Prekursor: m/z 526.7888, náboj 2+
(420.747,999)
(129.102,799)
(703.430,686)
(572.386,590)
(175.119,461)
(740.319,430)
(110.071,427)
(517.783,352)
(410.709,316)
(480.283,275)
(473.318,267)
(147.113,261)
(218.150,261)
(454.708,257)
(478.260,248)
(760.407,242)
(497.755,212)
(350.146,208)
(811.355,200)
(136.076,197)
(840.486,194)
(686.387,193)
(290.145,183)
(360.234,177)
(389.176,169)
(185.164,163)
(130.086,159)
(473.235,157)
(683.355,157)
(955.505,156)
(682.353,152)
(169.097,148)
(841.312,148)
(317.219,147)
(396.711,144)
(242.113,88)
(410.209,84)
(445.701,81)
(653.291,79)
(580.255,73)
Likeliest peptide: PDHMVLGKR
Match confidence: confident, 99%
PTMs: none; Formula: C45H77N15O12S; Explained intensity: 46%; Bond coverage: 7 of 8; Source protein: Isoleucine--tRNA ligase, cytoplasmic (IARS1, P41252); Protein positions: 896-904; Protein's organism: Homo sapiens; Measured neutral mass: 1051.563 Da; Order not shown by the fragments: G7-K8
Ions assigned: y1 = 175.12; y3 = 360.23; y4 = 473.32; y5 = 572.39; y6 = 703.43; y7 = 840.49; y7 2+ = 420.75; y8 = 955.51; y8 2+ = 478.26; b3 = 350.15; b5 = 580.26; prec-H2O 2+ = 517.78; immonium H = 110.07

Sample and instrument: The sample derives from Homo sapiens. The method of fragmentation was HCD.